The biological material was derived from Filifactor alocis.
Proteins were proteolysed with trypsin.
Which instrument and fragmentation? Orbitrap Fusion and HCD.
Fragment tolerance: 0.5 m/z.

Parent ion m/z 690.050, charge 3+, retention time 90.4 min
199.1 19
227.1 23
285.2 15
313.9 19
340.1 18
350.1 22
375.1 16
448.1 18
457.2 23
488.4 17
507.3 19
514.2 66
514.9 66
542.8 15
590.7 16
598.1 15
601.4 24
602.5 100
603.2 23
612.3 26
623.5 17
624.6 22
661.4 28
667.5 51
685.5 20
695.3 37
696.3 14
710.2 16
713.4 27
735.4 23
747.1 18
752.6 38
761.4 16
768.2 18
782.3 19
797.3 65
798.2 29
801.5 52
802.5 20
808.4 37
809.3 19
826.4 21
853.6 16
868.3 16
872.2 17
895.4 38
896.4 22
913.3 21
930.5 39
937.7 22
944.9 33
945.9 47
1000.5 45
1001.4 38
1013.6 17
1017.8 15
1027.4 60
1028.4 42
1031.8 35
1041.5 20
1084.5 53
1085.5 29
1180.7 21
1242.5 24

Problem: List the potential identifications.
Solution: IHVFDTLSAGPEISLLVEK, confident, 99%

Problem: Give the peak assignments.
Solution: 514.2 (y9(2+)); 1027.4 (y9); 1084.5 (y10); 801.5 (y7); 1028.4 (y9+i); 930.5 (y8); 895.4 (b8-18); 695.3 (b6-18); 808.4 (b7-18); 1085.5 (y10+i); 713.4 (b6); 612.3 (b5); 1242.5 (y12); 601.4 (y5); 457.2 (b8(2+)); 896.4 (b8-18+i); 350.1 (b3); 826.4 (b7); 913.3 (b8); 802.5 (y7+i); 1041.5 (b10); 809.3 (b7-18+i); 488.4 (y4); 375.1 (y3); 542.8 (y10(2+)); 696.3 (b6-18+i)